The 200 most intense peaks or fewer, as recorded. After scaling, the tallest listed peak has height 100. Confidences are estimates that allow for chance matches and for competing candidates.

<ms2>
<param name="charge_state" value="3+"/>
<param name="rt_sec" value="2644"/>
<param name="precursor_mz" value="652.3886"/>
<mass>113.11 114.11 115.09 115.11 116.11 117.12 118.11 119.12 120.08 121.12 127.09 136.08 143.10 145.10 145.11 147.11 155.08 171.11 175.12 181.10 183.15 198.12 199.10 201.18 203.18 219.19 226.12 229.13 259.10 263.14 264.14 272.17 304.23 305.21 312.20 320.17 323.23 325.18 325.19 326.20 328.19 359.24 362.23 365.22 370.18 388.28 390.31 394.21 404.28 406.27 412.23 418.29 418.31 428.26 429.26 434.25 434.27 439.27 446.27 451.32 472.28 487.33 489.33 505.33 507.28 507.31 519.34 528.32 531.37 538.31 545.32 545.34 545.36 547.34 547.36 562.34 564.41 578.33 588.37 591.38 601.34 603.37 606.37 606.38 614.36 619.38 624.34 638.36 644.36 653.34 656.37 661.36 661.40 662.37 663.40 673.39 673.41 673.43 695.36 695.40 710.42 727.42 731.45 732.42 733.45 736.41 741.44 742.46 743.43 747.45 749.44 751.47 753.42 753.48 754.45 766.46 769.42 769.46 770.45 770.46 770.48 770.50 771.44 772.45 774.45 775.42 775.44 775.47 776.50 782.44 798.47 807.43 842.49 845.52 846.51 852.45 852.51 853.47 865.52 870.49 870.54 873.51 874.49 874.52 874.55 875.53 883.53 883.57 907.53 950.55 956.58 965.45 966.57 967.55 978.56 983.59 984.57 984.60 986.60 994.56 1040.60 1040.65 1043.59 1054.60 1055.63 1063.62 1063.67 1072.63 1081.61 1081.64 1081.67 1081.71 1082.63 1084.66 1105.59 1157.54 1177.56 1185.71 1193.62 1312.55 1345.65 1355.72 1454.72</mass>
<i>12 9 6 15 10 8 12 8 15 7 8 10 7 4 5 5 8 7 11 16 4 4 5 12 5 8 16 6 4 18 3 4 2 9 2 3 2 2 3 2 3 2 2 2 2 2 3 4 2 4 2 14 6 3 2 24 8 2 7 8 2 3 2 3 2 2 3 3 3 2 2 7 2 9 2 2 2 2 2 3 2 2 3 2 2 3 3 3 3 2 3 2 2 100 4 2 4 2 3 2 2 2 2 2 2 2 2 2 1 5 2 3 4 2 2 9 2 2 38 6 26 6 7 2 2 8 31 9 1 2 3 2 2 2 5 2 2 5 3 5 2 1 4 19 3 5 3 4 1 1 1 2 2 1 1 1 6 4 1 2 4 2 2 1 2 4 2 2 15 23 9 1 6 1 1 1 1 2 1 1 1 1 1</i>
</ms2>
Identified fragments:
y1 +R	175.12
y3 +LA	359.24
y4 +S	446.27
y5 +V	545.34
y6 +Q	673.41
y7 +P	770.45
y8 +L	883.53
y9 +T	984.57
y10 +P	1081.64
b1 +(+304.21)-E	434.25
b2 +L	547.34
b3 +D	662.37
b4 +L	775.44
b5 +V	874.52
b7 +PT	1072.63
b8 +L	1185.71
y2-NH3	229.13
y4-H2O	428.26
y5-NH3	528.32
y6-NH3	656.37
y7-NH3	753.42
y8-H2O	865.52
y9-H2O	966.57
y9-NH3	967.55
y10-H2O	1063.62
b3-H2O	644.36
b7-H2O	1054.60
a1	406.27
a2	519.34
internal DLV	328.19
reporter ion	113.11
reporter ion	114.11
reporter ion	115.11
reporter ion	116.11
reporter ion	117.12
reporter ion	118.11
reporter ion	119.12
reporter ion	121.12
Sequence: (+304.21)-ELDLVPTLPQVSLAR
P(correct): 99%
Other contenders: none found
PTMs: an iTRAQ 8-plex tag on the N-terminus; Elemental formula: C81[13C]7H151N22[15N]O26; Explained intensity: 42%; Neutral mass: 1954.144 Da

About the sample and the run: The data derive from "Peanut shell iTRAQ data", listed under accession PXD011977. The biological source of the sample is Arachis hypogaea. Recorded for this sample: run type: fraction series; material: shell; extract: high-pH reversed-phase peptide fraction; itraq channels: mixed treatment conditions. Enzyme used for proteolysis: trypsin. Source instrument: TripleTOF 5600.